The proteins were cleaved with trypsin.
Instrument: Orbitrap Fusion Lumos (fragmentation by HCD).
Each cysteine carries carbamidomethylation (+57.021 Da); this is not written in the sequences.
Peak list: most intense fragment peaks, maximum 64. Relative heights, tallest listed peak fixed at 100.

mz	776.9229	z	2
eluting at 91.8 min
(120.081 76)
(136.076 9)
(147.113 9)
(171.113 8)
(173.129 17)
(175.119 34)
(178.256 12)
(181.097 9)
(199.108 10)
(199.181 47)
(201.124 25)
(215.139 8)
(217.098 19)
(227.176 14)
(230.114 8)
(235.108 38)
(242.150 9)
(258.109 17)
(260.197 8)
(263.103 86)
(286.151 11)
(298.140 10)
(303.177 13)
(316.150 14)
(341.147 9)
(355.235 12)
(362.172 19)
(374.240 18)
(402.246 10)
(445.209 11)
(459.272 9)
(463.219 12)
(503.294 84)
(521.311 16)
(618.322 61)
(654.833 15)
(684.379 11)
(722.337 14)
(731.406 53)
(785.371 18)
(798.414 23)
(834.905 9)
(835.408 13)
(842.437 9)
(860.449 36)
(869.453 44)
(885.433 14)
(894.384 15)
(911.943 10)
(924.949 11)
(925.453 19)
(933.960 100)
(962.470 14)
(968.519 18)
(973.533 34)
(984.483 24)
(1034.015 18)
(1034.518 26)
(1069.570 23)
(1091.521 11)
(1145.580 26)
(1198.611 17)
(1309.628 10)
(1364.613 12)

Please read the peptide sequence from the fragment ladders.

Converting the precursor at m/z 776.9229 (2+) to neutral mass gives 1551.831 Da.

y ladder as read from the C-terminus, with water plus a proton (19.018) as the base:
y1 147.113: +128.095 = K
y2 260.197: +113.084 = L/I
y3 374.240: +114.043 = N
y4 521.311: +147.071 = F
y6 798.414: +277.103 = possibly N + Y
y7 869.453: +71.039 = A
y8 968.519: +99.066 = V
y9 1069.570: +101.051 = T
y10 1198.611: +129.041 = E
Step from the final y ion to the whole peptide (MH+): 354.23 = an unassigned stretch

b series read N-terminus first; origin at a proton (1.007):
b2 227.176: +226.169 = possibly L/I + L/I
b3 355.235: +128.059 = Q

So far the sequence reads (226.169 Da)QETVA(277.103 Da)FNLK, with masses in place of the unread parts. L = Leu or Ile.

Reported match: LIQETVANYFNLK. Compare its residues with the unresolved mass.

- LI: calculated 226.168, observed 226.169
- NY: calculated 277.106, observed 277.103
Whole peptide: calculated 1551.830 Da, measured 1551.831.

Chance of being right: 99%
Fragment matches: 120.08 (immonium F), 136.08 (immonium Y), 147.11 (y1), 199.18 (a2), 227.18 (b2), 260.20 (y2), 355.24 (b3), 374.24 (y3), 521.31 (y4), 654.83 (y11-H2O++), 798.41 (y6), 869.45 (y7), 968.52 (y8), 1069.57 (y9), 1198.61 (y10)